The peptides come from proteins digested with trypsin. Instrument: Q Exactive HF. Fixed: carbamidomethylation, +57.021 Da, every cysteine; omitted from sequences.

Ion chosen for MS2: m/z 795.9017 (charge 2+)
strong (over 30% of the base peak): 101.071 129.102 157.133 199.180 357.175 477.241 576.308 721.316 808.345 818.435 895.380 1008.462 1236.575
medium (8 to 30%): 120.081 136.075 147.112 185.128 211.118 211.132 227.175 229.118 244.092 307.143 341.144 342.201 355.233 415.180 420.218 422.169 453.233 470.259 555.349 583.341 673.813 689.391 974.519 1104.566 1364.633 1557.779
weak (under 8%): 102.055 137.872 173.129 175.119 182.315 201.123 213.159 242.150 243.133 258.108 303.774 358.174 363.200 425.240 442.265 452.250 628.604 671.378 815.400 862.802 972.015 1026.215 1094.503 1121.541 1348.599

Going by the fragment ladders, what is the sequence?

Precursor neutral mass is 1589.789 Da (m/z 795.9017, charge state 2+).

Beginning at water plus a proton (19.018), read the y ions from the C-terminus:
y1 147.112: +128.094 = K
y2 307.143: +160.031 = C(+57.02)
y3 422.169: +115.026 = D
y 721.316: +299.147 = a gap that could be L/I + W
y 808.345: +87.029 = S
y 895.380: +87.035 = S
y 1008.462: +113.082 = L/I
y 1121.541: +113.079 = L/I
y 1236.575: +115.034 = D
y 1364.633: +128.058 = Q
From: last y ion; to: whole peptide (MH+); difference: 226.16 = tentatively L/I + L/I

We read the b series from the N-terminus, starting from a proton (1.007):
b2 227.175: +226.168 = tentatively L/I + L/I
b3 355.233: +128.058 = Q
b4 470.259: +115.026 = D
b5 583.341: +113.082 = L/I

Reading, N- to C-terminus: <226.168>QDLLSS<299.147>DCK (unresolved stretches are given as masses). Each L may be isoleucine.

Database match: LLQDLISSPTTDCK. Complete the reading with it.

LL accounts for the 226.168 gap (calc. 226.168).
PTT accounts for the 299.147 gap (calc. 299.148).
Total: 1589.797 Da calculated, 1589.789 Da from the precursor.

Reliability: high
Assigned peaks:
101.071  imm Q
129.102  y1-H2O
147.112  y1
173.129  int(IS-CO)
199.180  a2
201.123  int(IS)
227.175  b2
229.118  int(DL)
242.150  int(LQ)
244.092  int(QD)
307.143  y2
342.201  int(DLI)
355.233  b3
357.175  int(LQD)
415.180  int(PTTD)
422.169  y3
442.265  a4
452.250  b4-H2O
453.233  b4-NH3
470.259  b4
555.349  a5
583.341  b5
673.813  y12-H2O^2+
721.316  y6
808.345  y7
895.380  y8
1008.462  y9
1121.541  y10
1236.575  y11
1364.633  y12
Probably mixed in: ALEQSGLKPDQLEGVEIVGGSTR, charge 3, m/z 795.09; its peaks: y1 175.119, b2 185.128, y3 363.200, y4 420.218, y5 477.241, y6 576.308, y7 689.391, y8 818.435, y10 974.519